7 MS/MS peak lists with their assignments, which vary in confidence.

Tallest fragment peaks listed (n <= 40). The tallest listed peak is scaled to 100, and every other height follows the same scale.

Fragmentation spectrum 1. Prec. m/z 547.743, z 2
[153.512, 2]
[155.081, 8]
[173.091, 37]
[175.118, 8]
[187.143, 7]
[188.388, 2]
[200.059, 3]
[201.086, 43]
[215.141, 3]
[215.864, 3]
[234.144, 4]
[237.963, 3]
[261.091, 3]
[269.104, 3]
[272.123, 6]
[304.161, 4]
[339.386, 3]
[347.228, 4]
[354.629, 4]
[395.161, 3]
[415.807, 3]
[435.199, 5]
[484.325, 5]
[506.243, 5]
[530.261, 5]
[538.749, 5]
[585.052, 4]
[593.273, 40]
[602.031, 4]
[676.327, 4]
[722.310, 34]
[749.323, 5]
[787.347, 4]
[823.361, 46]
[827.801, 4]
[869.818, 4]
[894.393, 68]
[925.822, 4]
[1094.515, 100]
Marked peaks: none
Leading candidate: none found

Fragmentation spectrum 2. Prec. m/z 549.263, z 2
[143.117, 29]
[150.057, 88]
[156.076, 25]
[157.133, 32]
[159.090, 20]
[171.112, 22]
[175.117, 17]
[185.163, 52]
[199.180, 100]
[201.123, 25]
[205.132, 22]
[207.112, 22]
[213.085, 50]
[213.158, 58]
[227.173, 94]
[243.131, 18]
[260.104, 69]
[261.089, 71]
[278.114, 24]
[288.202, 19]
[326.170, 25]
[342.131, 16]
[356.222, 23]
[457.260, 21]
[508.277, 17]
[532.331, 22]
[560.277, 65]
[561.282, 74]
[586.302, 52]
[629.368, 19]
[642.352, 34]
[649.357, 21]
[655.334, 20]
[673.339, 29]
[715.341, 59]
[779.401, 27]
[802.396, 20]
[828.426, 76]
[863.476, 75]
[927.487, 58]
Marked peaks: 150.057 [y1 +M], 278.114 [y2 +Q], 227.173 [b2 +LL], 457.260 [b4 +ET], 586.302 [b5 +E], 673.339 [b6 +S], 260.104 [y2-H2O], 261.089 [y2-NH3], 802.396 [b7-H2O], 199.180 [a2]
Leading candidate: LLETESFQM (confidence 0.99)
Explained intensity: 35%; Bonds covered: 6 of 8; Order not shown by the fragments: E3-T4

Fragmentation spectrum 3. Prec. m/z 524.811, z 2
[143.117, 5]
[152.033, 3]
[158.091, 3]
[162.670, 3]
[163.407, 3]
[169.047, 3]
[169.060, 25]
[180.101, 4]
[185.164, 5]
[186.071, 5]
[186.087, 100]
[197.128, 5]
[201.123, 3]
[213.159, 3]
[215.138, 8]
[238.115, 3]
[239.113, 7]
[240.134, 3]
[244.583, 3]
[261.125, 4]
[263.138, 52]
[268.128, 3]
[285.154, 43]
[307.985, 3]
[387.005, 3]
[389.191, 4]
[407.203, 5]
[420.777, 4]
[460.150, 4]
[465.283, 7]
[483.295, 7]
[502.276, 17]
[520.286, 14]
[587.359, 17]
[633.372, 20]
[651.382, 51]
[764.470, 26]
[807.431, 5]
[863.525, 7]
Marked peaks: 483.295 [y4], 651.382 [y6 +PA], 764.470 [y7 +L], 863.525 [y8 +V], 186.087 [b2 +GQ], 285.154 [b3 +V], 465.283 [y4-H2O], 633.372 [y6-H2O], 169.060 [b2-NH3], 268.128 [b3-NH3], 158.091 [a2], 185.164 [int VL-CO], 197.128 [int TL-H2O], 213.159 [int VL], 215.138 [int TL], 239.113 [int HT], 407.203 [int PAHT], 520.286 [int PAHTL]
Leading candidate: GQVLPAHTLL (confidence 0.80)

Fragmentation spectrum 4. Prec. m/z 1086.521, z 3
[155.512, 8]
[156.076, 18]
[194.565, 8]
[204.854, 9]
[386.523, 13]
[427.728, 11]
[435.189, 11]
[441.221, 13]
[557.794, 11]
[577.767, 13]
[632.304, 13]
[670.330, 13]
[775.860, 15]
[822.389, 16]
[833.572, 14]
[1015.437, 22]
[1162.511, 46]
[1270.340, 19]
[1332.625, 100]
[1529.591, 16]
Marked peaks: 156.076 [y1 +H], 670.330 [y6], 1015.437 [y9 +EDT], 1162.511 [y10 +F], 1332.625 [y12 +GL], 822.389 [b8], 435.189 [y8-NH3^2]
Leading candidate: FQSSAVMALQEASEAYLVGLFEDTNLCAIH (confidence 0.60)

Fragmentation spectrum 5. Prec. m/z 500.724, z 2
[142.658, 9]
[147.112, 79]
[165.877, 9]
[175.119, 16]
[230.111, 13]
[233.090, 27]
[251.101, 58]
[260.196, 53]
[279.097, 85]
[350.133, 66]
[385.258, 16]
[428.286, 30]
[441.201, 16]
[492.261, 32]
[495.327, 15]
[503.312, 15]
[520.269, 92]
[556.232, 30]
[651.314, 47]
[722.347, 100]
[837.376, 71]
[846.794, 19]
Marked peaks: 147.112 [y1 +K], 520.269 [y5], 651.314 [y6 +M], 722.347 [y7 +A], 837.376 [y8 +D], 279.097 [b2 +YD], 350.133 [b3 +A], 251.101 [a2], 230.111 [int QT]
Leading candidate: YDAMGSQTK (confidence 0.99)
Explained intensity: 68%; Bonds covered: 5 of 8; Order not shown by the fragments: G5-T8

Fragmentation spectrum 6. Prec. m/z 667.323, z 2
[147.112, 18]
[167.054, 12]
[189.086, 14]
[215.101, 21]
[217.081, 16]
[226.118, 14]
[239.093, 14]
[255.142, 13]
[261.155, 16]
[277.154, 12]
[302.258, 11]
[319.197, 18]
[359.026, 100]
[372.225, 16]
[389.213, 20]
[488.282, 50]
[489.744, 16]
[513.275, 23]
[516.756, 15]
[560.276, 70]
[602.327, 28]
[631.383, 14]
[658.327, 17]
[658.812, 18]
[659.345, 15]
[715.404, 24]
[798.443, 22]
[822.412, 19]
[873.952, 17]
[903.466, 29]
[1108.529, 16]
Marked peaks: 147.112 [y1 +K], 261.155 [y2 +N], 389.213 [y3 +Q], 488.282 [y4 +V], 602.327 [y5 +N], 715.404 [y6 +L], 560.276 [y9^2 +EQM[Oxidation]], 215.101 [b2 +VD], 798.443 [y7-CH4SO], 658.812 [precursor-NH3^2]
Leading candidate: VDEQM[Oxidation]LNVQNK (confidence 0.99)
Explained intensity: 40%; Bonds covered: 7 of 10; Order not shown by the fragments: V1-D2, E3-M5

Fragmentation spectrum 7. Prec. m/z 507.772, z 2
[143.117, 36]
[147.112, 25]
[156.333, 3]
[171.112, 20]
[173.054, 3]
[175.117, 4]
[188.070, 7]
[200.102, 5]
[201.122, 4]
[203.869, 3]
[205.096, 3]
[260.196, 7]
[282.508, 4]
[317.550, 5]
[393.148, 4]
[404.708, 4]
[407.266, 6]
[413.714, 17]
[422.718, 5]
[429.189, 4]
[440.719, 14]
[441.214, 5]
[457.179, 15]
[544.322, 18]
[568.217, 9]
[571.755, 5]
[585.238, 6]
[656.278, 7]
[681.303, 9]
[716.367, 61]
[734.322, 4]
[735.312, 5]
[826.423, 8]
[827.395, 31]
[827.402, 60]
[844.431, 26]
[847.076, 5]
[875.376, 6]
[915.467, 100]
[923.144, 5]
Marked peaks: 147.112 [y1 +K], 260.196 [y2 +I], 407.266 [y3 +F], 544.322 [y4 +H], 716.367 [y6 +GD], 844.431 [y7 +Q], 422.718 [y7^2], 915.467 [y8 +A], 171.112 [b2 +VA], 826.423 [y7-H2O], 827.402 [y7-NH3], 413.714 [y7-H2O^2], 143.117 [a2], 173.054 [int GD], 200.102 [int AQ], 457.179 [int GDHF]
Leading candidate: VAQGDHFIK (confidence 0.99)
Explained intensity: 72%; Bonds covered: 7 of 8; Order not shown by the fragments: G4-D5

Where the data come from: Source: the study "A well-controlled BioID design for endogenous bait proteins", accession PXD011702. Species of origin: Homo sapiens. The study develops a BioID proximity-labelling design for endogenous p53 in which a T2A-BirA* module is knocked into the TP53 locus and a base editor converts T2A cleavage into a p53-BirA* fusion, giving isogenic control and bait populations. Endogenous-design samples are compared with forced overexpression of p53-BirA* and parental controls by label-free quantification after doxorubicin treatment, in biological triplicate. Proteolysis: trypsin. Acquired on Q Exactive. Fragment m/z values are singly charged equivalents where a charge could be assigned, and as recorded otherwise.